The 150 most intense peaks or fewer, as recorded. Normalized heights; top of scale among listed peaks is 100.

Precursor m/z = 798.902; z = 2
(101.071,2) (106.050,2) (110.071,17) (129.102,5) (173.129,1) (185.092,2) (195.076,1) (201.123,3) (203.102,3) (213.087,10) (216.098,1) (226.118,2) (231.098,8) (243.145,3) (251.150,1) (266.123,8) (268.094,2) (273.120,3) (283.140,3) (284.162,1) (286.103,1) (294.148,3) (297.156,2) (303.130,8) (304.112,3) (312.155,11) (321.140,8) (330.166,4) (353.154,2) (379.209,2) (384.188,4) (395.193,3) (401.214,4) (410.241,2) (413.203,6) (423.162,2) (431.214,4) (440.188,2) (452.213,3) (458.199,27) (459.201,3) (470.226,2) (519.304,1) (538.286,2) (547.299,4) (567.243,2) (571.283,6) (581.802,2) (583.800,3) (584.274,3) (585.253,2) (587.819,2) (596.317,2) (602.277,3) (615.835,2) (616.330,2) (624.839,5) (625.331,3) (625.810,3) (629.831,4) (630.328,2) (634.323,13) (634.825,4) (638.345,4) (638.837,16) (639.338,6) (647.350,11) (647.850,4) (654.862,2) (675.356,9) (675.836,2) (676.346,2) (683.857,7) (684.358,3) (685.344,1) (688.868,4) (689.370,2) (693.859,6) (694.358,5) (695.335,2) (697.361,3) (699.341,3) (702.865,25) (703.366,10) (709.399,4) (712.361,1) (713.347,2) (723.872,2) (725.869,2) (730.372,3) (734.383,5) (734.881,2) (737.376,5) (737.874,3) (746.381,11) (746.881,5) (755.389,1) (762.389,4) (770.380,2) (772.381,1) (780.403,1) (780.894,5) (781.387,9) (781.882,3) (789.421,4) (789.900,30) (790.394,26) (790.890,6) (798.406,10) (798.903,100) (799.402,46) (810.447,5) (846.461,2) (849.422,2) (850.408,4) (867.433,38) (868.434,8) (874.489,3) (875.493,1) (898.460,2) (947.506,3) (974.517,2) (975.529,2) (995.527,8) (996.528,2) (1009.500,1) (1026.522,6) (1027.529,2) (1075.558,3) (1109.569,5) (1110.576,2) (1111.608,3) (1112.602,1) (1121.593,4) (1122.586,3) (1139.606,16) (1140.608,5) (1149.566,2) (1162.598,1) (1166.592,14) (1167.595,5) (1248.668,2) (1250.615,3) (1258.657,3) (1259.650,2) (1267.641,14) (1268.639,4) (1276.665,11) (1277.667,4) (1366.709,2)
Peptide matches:
1. ETVTGNKPAQIHQSS | secure
Share of listed intensity explained: 78%
Bond coverage: 14 of 14
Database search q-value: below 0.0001
Observed mass: 1595.789 Da
Order not fixed by the main ion series: none
Peak assignments: y1+ (106.050), y3+ (321.140), y4+ (458.199), y5+ (571.283), y6+ (699.341), y7+ (770.380), y8+ (867.433), y9+ (995.527), y10+ (1109.569), y11+ (1166.592), y11++ (583.800), y12+ (1267.641), y12++ (634.323), y13+ (1366.709), y13++ (683.857), y14++ (734.383), b2+ (231.098), b3+ (330.166), b4+ (431.214), b6+ (602.277), b7+ (730.372), b9+ (898.460), b10+ (1026.522), b11+ (1139.606), b12+ (1276.665), b12++ (638.837), b13++ (702.865), b14++ (746.381), y3-H2O+ (303.130), y3-NH3+ (304.112), y4-H2O+ (440.188), y8-H2O+ (849.422), y8-NH3+ (850.408), y11-NH3+ (1149.566), y12-NH3+ (1250.615), y12-NH3++ (625.810), y14-NH3++ (725.869), b2-H2O+ (213.087), b3-H2O+ (312.155), b4-H2O+ (413.203), b5-H2O+ (470.226), b6-NH3+ (585.253), b7-H2O+ (712.361), b7-NH3+ (713.347), b10-NH3+ (1009.500), b11-H2O+ (1121.593), b12-H2O+ (1258.657), b12-H2O++ (629.831), b13-H2O++ (693.859), b14-H2O++ (737.376), a2+ (203.102), a11+ (1111.608), a12+ (1248.668), precursor-H2O++ (789.900), precursor++ (798.903), TV-CO internal (173.129), TV internal (201.123), QS internal (216.098), NK internal (243.145), IH internal (251.150), HQ internal (266.123), TGN internal (273.120), PAQ internal (297.156), HQS internal (353.154), QIH internal (379.209), TGNK internal (401.214), PAQI internal (410.241), PAQIH internal (547.299), PAQIHQ internal (675.356), imm(Q) (101.071), imm(H) (110.071), y4+ M+1 (459.201), b12-H2O++ M+1 (630.328), y12++ M+1 (634.825), b12++ M+1 (639.338), y13++ M+1 (684.358), b13-H2O++ M+1 (694.358), b13++ M+1 (703.366), y14++ M+1 (734.881), b14-H2O++ M+1 (737.874), b14++ M+1 (746.881), precursor++ M+1 (799.402), y8+ M+1 (868.434), y9+ M+1 (996.528), b10+ M+1 (1027.529), y10+ M+1 (1110.576), a11+ M+1 (1112.602), b11+ M+1 (1140.608), y11+ M+1 (1167.595), b12-H2O+ M+1 (1259.650), y12+ M+1 (1268.639), b12+ M+1 (1277.667)

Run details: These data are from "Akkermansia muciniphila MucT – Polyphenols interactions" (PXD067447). The sample originates from Akkermansia muciniphila ATCC BAA-835. Sample details: strain: MucT (ATCC BAA-835); material: cells; medium: basal medium; treatment: vehicle control; time: 21 h. Proteolytic enzyme: trypsin. Acquired on Orbitrap Exploris 480 with HCD.